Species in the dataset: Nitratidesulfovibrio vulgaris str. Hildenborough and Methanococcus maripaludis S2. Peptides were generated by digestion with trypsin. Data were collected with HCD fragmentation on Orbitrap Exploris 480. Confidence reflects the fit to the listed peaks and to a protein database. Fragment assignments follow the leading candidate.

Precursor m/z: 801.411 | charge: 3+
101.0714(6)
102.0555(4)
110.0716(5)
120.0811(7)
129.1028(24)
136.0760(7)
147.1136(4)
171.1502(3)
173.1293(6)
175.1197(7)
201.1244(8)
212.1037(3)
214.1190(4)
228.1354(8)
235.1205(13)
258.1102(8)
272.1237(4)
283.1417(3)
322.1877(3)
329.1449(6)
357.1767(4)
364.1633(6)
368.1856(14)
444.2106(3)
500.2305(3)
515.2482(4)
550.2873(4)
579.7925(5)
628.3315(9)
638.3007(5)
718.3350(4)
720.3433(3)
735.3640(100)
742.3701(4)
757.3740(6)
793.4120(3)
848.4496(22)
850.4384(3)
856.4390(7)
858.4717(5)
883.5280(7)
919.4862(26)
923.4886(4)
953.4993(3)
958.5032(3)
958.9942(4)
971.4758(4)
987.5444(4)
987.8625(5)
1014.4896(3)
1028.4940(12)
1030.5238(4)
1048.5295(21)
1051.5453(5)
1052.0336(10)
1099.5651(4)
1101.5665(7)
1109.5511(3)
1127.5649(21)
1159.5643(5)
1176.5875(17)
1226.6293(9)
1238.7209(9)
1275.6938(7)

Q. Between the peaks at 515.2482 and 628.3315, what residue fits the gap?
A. Peak-to-peak difference 113.0833; matches leucine or isoleucine (L/I), residue mass 113.0841.

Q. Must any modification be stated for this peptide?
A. None to report.

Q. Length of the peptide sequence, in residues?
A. Length: 22 residues.

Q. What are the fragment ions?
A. y1 175.1197, y2 322.1877, y6 735.3640, y6^2 368.1856, y7 848.4496, y8 919.4862, y9 1048.5295, y10 1176.5875, b4 444.2106, b5 515.2482, b6 628.3315, b7 757.3740, b8 856.4390, b9 971.4758, b10 1028.4940, b11 1127.5649, b12 1226.6293, b14^2 742.3701, y6-NH3 718.3350, y9-H2O 1030.5238, y10-NH3 1159.5643, y10-H2O^2 579.7925, b11-H2O 1109.5511, a11 1099.5651, internal PN 212.1037, internal VQ 228.1354, internal QE 258.1102, internal VDG 272.1237, internal PNA 283.1417, internal QEA 329.1449, internal VQE 357.1767, immonium Q 101.0714, immonium E 102.0555, immonium F 120.0811

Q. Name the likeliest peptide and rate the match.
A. AKEDAIEVDGVVQEALPNAMFR - very high, 99%

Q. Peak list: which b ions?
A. b4, b5, b6, b7, b8, b9, b10, b11, b12 and b14.

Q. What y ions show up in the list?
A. y1, y2, y6, y7, y8, y9 and y10.